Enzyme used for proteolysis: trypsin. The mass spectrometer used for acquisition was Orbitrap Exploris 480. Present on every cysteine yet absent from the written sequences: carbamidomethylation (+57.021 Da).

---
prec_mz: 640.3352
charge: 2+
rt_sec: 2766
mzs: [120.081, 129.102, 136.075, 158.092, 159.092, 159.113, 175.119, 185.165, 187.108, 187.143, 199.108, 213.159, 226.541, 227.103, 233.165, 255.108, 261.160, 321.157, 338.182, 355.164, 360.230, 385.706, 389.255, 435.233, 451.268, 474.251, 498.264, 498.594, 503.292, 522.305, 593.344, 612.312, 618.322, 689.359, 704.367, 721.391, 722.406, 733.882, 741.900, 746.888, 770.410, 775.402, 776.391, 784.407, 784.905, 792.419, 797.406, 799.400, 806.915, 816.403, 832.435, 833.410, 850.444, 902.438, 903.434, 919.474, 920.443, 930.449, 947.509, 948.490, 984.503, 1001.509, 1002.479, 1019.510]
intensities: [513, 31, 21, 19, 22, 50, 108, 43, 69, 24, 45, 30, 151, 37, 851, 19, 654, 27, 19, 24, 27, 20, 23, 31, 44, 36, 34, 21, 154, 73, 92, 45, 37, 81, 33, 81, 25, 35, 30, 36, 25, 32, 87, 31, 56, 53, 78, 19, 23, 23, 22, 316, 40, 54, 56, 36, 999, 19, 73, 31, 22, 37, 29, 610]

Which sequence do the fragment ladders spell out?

The precursor m/z of 640.3352 at charge 2+ translates to a neutral mass of 1278.656 Da.

From a start of water plus a proton (19.018), the y ions read from the C-terminal end:
y1 175.119: +156.101 = R
y3 389.255: +214.136 = a gap, perhaps L/I + T
y4 503.292: +114.037 = N
y5 618.322: +115.030 = D
y6 689.359: +71.037 = A
y7 776.391: +87.032 = S
y8 833.410: +57.019 = G
y9 920.443: +87.033 = S
y10 1019.510: +99.067 = V
From the last y ion to the intact peptide (MH+): 260.15 = a gap, perhaps F + L/I

We read the b series from the N-terminus, starting from a proton (1.007):
b2 261.160: +260.153 = a gap, perhaps F + L/I
b3 360.230: +99.070 = V

What the steps support is <260.153>VSGSADN<214.136>R; they leave the rest open.

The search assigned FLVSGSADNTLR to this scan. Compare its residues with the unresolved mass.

260.153 = FL (calculated 260.152)
214.136 = TL (calculated 214.132)
Its calculated mass is 1278.657 Da, and the precursor gives 1278.656.

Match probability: 99%
Assignments: 920.443 -> y9; 233.165 -> a2; 261.160 -> b2; 1019.510 -> y10; 120.081 -> imm. F; 833.410 -> y8; 503.292 -> y4; 175.119 -> y1; 776.391 -> y7; 689.359 -> y6; 187.108 -> internal-VS; 903.434 -> y9-H2O iso1; 902.438 -> y9-H2O; 159.113 -> internal-VS-CO; 185.165 -> internal-LV-CO; 618.322 -> y5; 1001.509 -> y10-H2O; 213.159 -> internal-LV; 1002.479 -> y10-NH3; 360.230 -> b3; 389.255 -> y3; 158.092 -> y1-NH3